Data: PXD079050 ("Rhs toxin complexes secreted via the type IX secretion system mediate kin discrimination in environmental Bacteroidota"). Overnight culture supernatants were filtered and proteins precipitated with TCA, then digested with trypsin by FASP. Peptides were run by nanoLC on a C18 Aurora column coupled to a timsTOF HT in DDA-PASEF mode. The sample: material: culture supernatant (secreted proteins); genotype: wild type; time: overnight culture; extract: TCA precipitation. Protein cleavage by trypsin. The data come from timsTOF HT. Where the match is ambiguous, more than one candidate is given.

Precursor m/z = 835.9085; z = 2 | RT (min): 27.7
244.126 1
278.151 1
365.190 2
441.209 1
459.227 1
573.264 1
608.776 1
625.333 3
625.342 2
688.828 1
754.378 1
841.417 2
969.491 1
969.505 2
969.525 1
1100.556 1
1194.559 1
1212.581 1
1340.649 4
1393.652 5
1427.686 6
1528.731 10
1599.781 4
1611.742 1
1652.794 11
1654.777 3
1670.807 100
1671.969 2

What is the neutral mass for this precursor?
Applying (m/z − 1.00728) × 2 yields 1669.802 Da.

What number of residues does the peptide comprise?
Its length is 15 residues.

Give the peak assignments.
278.151 → y2
365.190 → y3
625.342 → y5
754.378 → y6
841.417 → y7
969.505 → y8
1212.581 → y10
1340.649 → y11
1427.686 → y12
1528.731 → y13
1599.781 → y14
244.126 → b3
459.227 → b5
573.264 → b6
1393.652 → b13
1194.559 → y10-H2O
441.209 → b5-H2O
688.828 → b13-NH3(2+)
1670.807 → prec

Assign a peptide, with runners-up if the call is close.
AATSQNQ[Deamidated]KSEFLSMK, good, 95%

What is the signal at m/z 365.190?
The signal at m/z 365.190 is annotated y3: the last 3 residues (SMK), charge 1+.

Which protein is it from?
Uncharacterized protein (D1632_14600, A0A3M7L867), residues 25 to 39 (not unique: other genes encoding it, 1).

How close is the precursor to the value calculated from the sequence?
The m/z calculates to 835.9063, so the error is +2.6 ppm.